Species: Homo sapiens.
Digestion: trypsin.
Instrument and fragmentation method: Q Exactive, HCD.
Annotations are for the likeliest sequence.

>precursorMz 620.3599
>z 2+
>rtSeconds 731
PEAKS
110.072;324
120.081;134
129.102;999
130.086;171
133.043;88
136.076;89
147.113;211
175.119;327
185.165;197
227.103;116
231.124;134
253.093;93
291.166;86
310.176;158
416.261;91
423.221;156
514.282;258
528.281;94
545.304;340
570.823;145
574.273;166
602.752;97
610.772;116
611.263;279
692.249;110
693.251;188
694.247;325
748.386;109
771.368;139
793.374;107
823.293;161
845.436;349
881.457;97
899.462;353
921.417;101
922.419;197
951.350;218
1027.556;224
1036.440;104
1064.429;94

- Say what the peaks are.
  m/z 129.102: y1-H2O+
m/z 899.462: y7+
m/z 514.282: y8++
m/z 1027.556: y8+
m/z 147.113: y1+
m/z 185.165: a2+
m/z 130.086: y1-NH3+
m/z 310.176: y2+
m/z 570.823: y9++
m/z 771.368: y6+
m/z 120.081: imm F
m/z 881.457: y7-H2O+
m/z 528.281: y4+
m/z 136.076: imm Y

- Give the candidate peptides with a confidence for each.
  {"VLKKQDAFYK": "confident, 99%"}

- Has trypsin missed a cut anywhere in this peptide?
  Uncut after K3 and K4; total 2.

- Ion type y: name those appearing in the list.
  y1, y2, y4, y6, y7, y8 and y9.

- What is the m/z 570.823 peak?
  At m/z 570.823 the ion is y9++, which denotes the last 9 residues (LKKQDAFYK), charge 2+.